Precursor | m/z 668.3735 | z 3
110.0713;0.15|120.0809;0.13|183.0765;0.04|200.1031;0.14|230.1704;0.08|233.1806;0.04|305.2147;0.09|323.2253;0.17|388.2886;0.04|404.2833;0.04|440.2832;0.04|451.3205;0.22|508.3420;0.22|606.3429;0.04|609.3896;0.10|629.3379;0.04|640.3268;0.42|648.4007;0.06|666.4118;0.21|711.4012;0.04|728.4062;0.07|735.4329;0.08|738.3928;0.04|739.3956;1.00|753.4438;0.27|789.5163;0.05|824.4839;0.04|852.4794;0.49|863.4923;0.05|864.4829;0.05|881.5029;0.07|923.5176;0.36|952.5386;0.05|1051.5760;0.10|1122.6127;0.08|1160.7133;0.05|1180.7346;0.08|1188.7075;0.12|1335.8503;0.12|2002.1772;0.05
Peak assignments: 200.1031 internal-AQ; 305.2147 cleaved tag; 451.3205 y1; 508.3420 y2; 609.3896 y3; 640.3268 b3; 648.4007 y4-H2O; 666.4118 y4; 711.4012 a4; 735.4329 y5-H2O; 739.3956 b4; 753.4438 y5; 824.4839 a5; 852.4794 b5; 863.4923 y6-H2O; 864.4829 y6-NH3; 881.5029 y6; 923.5176 b6; 952.5386 y7; 1051.5760 b7; 1122.6127 b8
Top hit: [TMTpro]-GYDVIAQAQSGTGK[TMTpro]
Certainty: 99%
Other contenders: none
Elemental formula: C75[13C]14H145N19[15N]4O28 | Mass error: +0.3 ppm | Matched intensity: 75% | Precursor neutral mass: 2002.099 Da | Order not fixed by the main ion series: G1-D3

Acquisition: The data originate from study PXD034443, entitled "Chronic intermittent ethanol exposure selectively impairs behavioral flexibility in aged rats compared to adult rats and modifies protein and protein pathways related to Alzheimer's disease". The specimen is from Rattus norvegicus. Conditions of this sample: material: hippocampus; time: young adult (8 weeks old at start); tmt mix: ethanol gavage and water gavage rats; fraction: 7. Proteolytic enzyme: trypsin. Measurements were performed with Q Exactive HF as the instrument.